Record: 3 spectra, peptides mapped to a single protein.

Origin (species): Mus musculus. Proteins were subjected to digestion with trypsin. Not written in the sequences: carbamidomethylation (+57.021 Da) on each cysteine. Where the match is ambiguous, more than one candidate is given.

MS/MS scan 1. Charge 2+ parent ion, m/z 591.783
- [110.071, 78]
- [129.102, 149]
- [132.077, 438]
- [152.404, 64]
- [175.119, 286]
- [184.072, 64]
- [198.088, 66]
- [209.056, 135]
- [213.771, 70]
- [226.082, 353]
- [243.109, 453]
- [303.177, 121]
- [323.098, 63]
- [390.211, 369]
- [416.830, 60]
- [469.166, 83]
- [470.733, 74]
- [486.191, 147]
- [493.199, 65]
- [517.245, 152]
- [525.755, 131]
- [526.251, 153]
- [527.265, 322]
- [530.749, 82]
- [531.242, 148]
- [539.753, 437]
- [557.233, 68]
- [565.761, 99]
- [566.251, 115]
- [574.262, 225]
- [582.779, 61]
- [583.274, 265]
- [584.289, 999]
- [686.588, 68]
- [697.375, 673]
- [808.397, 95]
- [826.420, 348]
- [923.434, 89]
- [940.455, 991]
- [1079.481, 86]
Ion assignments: y1 (175.119), y2 (303.177), y3 (390.211), y4 (527.265), y5 (584.289), y6 (697.375), y7 (826.420), y8 (940.455), y8^2 (470.733), b2 (243.109), b4 (486.191), y7-18 (808.397), y8-17 (923.434), y9-18^2 (525.755), y9-17^2 (526.251), b2-17 (226.082), b4-17 (469.166), parent-18^2 (582.779), parent-17^2 (583.274), imm(H) (110.071)
Peptide candidates: {"NQNELGHSQR": "almost certain, 99%"}

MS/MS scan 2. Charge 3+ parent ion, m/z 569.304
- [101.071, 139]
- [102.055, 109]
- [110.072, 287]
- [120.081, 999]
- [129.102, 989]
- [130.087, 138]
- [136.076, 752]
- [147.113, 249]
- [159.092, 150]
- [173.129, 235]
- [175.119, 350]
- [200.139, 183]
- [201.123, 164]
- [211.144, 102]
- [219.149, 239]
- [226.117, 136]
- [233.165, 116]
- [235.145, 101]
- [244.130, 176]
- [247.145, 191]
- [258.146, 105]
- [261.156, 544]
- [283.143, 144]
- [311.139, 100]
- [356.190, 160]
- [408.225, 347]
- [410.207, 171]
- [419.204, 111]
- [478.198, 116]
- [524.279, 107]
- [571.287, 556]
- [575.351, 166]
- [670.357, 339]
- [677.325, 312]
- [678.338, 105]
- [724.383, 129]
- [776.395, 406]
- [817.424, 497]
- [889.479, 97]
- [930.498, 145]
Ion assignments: y1 (147.113), y2 (261.156), y3 (408.225), y4 (571.287), y5 (670.357), y6 (817.424), b2 (200.139), b6 (677.325), b7 (776.395), b8 (889.479), y1-18 (129.102), y1-17 (130.087), y2-17 (244.130), internal FV-28 (219.149), internal FV (247.145), internal YF-28 (283.143), internal YF (311.139), internal FVY (410.207), imm(Q) (101.071), imm(E) (102.055), imm(F) (120.081), imm(Y) (136.076)
Peptide candidates: {"AKYGEQVLFVYFNK": "almost certain, 99%"}

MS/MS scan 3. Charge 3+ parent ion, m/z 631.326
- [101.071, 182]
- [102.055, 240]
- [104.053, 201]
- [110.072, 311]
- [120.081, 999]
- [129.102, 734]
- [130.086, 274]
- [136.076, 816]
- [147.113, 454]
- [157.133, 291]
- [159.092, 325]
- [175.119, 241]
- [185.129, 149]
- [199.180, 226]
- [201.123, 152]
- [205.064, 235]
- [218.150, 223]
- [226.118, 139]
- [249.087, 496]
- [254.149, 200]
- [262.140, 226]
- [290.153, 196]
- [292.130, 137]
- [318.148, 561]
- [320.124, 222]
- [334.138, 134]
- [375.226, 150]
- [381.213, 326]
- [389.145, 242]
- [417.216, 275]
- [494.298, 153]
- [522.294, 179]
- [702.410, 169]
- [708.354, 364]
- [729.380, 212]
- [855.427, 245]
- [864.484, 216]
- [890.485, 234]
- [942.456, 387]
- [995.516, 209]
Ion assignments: y1 (147.113), y2 (218.150), y3 (381.213), y4 (494.298), y7 (864.484), y8 (995.516), b2 (205.064), b3 (318.148), b4 (417.216), y1-18 (129.102), y1-17 (130.086), y2-17 (201.123), y13-18^2 (729.380), b3-64 (254.149), a3 (290.153), imm(Q) (101.071), imm(E) (102.055), imm(M) (104.053), imm(Y) (136.076)
Peptide candidates: {"M(+15.99)GLVPPGTQMEQLLYAK": "almost certain, 99%"}

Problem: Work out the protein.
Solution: Sideroflexin-2 (Sfxn2, Q925N2).

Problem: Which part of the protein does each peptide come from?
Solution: MGLVPPGTQMEQLLYAK (55-71), NQNELGHSQR (210-219), AKYGEQVLFVYFNK (307-320).

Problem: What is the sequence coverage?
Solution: Of 322 residues, they cover 41 (13%).